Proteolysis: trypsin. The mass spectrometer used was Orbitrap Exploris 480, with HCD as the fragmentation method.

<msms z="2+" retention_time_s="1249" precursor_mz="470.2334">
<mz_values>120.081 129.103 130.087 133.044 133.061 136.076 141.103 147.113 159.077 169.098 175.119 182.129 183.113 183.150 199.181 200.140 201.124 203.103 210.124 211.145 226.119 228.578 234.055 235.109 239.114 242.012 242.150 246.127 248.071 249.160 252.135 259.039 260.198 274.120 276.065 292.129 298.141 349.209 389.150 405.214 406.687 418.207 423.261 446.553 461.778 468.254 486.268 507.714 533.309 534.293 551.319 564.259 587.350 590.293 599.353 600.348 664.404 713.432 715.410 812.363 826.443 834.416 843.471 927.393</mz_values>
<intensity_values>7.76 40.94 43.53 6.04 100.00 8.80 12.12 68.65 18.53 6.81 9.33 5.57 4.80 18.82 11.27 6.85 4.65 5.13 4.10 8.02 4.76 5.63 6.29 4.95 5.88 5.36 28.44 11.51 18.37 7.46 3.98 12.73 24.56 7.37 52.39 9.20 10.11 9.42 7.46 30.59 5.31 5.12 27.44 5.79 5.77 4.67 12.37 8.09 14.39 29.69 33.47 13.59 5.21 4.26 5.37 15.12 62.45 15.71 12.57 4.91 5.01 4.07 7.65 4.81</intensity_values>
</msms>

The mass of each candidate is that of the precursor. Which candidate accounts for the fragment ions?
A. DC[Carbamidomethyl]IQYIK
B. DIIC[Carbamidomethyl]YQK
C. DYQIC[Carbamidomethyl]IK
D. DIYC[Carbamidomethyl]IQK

Option A. Tally of matched b and y ions: 7 for A, 1 for B, 3 for C and 1 for D.

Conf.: 99%
Fragment ions: 147.113 y(1); 664.404 y(5); 276.065 b(2); 130.087 y(1)-17; 129.103 y(1)-18; 551.319 y(4); 405.214 int IQY; 534.293 y(4)-17; 423.261 y(3); 260.198 y(2); 248.071 a(2); 533.309 y(4)-18; 136.076 Imm-Y; 389.150 b(3); 133.044 Imm-C(cam)